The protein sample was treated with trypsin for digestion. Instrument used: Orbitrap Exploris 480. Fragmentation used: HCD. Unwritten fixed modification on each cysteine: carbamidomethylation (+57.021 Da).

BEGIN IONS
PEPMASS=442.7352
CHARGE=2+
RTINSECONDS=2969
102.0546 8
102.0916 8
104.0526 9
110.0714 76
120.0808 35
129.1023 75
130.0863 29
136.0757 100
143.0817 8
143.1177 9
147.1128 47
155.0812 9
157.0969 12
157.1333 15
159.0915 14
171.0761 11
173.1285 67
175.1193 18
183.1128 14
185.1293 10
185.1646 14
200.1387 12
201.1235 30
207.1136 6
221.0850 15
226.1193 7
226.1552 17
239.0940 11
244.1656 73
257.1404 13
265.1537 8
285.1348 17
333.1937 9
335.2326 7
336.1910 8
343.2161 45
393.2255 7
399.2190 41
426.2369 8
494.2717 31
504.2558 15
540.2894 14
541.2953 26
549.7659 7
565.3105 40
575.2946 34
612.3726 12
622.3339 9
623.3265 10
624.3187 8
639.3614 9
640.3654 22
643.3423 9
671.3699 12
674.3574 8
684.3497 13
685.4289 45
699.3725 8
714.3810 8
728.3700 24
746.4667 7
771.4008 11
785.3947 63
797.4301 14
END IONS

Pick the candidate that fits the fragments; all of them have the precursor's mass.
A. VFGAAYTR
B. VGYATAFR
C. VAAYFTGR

Final answer: B, VGYATAFR.

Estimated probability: 99%
Fragment ions: immonium Y = 136.08, a2 = 129.10, y7 = 785.39, y5 = 565.31, immonium F = 120.08, y4 = 494.27, y6 = 728.37, y1 = 175.12, b2 = 157.10, y3 = 393.23